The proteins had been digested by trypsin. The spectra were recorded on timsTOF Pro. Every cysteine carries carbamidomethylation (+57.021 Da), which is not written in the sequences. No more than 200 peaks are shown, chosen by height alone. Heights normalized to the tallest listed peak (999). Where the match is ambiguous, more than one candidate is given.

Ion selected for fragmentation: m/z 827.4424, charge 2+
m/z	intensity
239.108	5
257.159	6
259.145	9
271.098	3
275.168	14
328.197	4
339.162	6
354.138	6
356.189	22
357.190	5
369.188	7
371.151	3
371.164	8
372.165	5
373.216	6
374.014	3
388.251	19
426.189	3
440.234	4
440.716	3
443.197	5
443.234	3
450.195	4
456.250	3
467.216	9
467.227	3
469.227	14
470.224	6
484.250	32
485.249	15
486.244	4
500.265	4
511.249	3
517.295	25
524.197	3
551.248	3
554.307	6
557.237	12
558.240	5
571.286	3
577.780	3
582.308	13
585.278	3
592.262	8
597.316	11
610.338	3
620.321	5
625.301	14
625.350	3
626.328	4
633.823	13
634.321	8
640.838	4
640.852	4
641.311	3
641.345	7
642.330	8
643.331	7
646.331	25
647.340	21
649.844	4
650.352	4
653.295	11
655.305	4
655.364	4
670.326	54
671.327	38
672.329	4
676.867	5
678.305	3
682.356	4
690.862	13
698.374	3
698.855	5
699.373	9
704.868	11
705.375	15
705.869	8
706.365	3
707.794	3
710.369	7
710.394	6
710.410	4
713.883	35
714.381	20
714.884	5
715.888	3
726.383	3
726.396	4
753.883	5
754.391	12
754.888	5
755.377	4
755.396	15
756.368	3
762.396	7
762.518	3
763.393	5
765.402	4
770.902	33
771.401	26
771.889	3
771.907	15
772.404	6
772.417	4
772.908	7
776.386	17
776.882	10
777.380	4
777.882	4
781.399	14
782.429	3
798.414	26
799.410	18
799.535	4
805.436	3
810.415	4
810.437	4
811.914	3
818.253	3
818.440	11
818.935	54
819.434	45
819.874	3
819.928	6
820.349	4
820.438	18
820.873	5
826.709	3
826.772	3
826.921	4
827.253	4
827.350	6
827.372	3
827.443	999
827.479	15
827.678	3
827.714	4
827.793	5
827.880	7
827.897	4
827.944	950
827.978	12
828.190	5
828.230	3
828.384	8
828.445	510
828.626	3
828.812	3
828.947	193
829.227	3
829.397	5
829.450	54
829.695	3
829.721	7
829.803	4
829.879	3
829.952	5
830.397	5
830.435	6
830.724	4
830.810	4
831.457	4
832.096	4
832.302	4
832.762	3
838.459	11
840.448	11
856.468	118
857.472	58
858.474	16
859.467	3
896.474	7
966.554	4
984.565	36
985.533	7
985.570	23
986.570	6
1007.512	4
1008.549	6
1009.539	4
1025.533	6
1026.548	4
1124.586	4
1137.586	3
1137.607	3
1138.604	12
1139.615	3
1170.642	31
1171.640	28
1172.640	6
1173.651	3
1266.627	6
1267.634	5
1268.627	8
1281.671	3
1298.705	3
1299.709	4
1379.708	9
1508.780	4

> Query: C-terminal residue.
K = lysine.

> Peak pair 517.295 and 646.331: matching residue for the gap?
Gap: 129.036 | Match: glutamate (E) | Residue mass: 129.043

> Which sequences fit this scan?
INQQWKPIEELQK
Conf.: 0.99

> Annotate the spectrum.
275.168 y2, 388.251 y3, 517.295 y4, 646.331 y5, 856.468 y7, 984.565 y8, 1170.642 y9, 1298.705 y10, 649.844 y10++, 713.883 y11++, 770.902 y12++, 356.189 b3, 484.250 b4, 670.326 b5, 798.414 b6, 1008.549 b8, 1137.586 b9, 1266.627 b10, 633.823 b10++, 1379.708 b11, 754.391 b12++, 257.159 y2-H2O, 500.265 y4-NH3, 838.459 y7-H2O, 966.554 y8-H2O, 1281.671 y10-NH3, 640.852 y10-H2O++, 641.345 y10-NH3++, 704.868 y11-H2O++, 705.375 y11-NH3++, 762.396 y12-NH3++, 339.162 b3-NH3, 467.216 b4-NH3, 653.295 b5-NH3, 781.399 b6-NH3, 625.301 b10-NH3++, 328.197 a3, 456.250 a4, 642.330 a5, 818.440 precursor-H2O++, 818.935 precursor-NH3++, 827.443 precursor++, 371.164 internal NQQ, 443.197 internal QQW, 443.234 internal QWK, 469.227 internal PIEE, 557.237 internal NQQW, 582.308 internal PIEEL, 710.369 internal PIEELQ, 357.190 b3 13C, 485.249 b4 13C, 558.240 internal NQQW 13C, 634.321 b10++ 13C, 647.340 y5 13C, 671.327 b5 13C, 672.329 b5 13C2, 714.381 y11++ 13C, 714.884 y11++ 13C2, 754.888 b12++ 13C, 771.401 y12++ 13C, 771.907 y12++ 13C2, 772.404 y12++ 13C3, 799.410 b6 13C, 819.434 precursor-NH3++ 13C, 819.928 precursor-NH3++ 13C2, 857.472 y7 13C, 858.474 y7 13C2, 985.570 y8 13C, 986.570 y8 13C2, 1171.640 y9 13C, 1172.640 y9 13C2, 1173.651 y9 13C3, 1267.634 b10 13C, 1299.709 y10 13C

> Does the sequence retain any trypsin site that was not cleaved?
No, none.

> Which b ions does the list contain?
b3, b4, b5, b6, b8, b9, b10, b11 and b12.

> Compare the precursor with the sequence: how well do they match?
Referenced to the computed m/z of 827.4516, the error is -11.1 ppm.

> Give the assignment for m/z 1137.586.
At m/z 1137.586: b9, corresponding to the first 9 residues (INQQWKPIE), charge 1+.